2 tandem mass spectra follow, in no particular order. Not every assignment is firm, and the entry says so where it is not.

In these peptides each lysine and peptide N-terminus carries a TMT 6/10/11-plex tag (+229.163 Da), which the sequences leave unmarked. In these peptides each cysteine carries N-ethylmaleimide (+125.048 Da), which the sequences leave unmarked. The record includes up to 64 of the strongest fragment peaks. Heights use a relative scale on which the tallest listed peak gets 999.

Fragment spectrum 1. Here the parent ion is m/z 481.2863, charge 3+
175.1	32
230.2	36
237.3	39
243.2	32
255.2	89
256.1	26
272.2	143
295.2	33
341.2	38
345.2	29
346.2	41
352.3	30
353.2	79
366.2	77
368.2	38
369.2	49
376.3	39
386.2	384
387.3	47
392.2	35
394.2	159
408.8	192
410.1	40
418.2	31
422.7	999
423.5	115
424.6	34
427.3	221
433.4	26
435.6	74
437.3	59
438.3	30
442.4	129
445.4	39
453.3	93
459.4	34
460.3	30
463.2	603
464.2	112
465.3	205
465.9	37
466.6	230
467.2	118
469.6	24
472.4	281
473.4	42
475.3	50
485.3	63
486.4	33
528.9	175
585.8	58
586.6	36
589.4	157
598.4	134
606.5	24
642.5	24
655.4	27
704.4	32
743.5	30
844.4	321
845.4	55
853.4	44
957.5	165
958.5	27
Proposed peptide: VLFD[Dehydrated]TGLVNPR (55%); alternatively VLFDT[Dehydrated]GLVNPR (35%)
Same sequence; the site is what is uncertain.
Annotated peaks (first sequence): 422.7 -> b6^2, 386.2 -> y3, 844.4 -> b6, 427.3 -> y8^2, 528.9 -> b8^2, 957.5 -> b7, 394.2 -> b5^2, 589.4 -> b3, 272.2 -> y2, 598.4 -> y5, 442.4 -> b2, 467.2 -> y4-H2O, 255.2 -> y2-NH3, 485.3 -> y4, 845.4 -> b6+i, 369.2 -> y3-NH3, 387.3 -> y3+i, 853.4 -> y8, 368.2 -> y3-H2O, 175.1 -> y1, 243.2 -> y4^2, 958.5 -> b7+i, 655.4 -> y6

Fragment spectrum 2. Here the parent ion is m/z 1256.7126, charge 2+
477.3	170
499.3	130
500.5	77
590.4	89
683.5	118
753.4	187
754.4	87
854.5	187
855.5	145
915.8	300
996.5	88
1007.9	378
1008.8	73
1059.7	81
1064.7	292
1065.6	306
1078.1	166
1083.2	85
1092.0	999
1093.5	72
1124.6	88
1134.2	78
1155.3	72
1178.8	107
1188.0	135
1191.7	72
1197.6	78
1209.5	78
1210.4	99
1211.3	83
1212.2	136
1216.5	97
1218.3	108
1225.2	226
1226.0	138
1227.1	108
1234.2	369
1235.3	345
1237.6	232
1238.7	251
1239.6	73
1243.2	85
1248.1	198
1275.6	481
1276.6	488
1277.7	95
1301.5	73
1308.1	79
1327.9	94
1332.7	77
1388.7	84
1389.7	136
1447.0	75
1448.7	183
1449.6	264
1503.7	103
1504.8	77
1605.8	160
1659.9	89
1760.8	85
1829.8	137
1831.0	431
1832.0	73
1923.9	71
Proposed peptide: TPAPSPQTS[Formyl]LPNPITYLTK (80%); alternatively TPAPSPQT[Formyl]SLPNPITYLTK (10%)
Same sequence; the site is what is uncertain.
Annotated peaks (first sequence): 1092.0 -> y18^2, 1275.6 -> y9, 1007.9 -> y16^2, 915.8 -> y14^2, 1064.7 -> y7, 1237.6 -> b10, 753.4 -> y4, 854.5 -> y5, 1448.7 -> b12, 477.3 -> y2, 1829.8 -> y14, 499.3 -> b3, 683.5 -> b5, 1178.8 -> y8, 1503.7 -> y11, 590.4 -> y3, 1124.6 -> b9, 754.4 -> y4+i, 1388.7 -> y10, 1504.8 -> y11+i

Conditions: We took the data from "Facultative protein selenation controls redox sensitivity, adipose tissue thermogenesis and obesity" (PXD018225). The sample was sourced from Mus musculus. enzyme=trypsin. Peptides were fragmented with CID and the spectra were recorded on LTQ Orbitrap Velos. The fragment scans are low resolution (about ±0.5 m/z).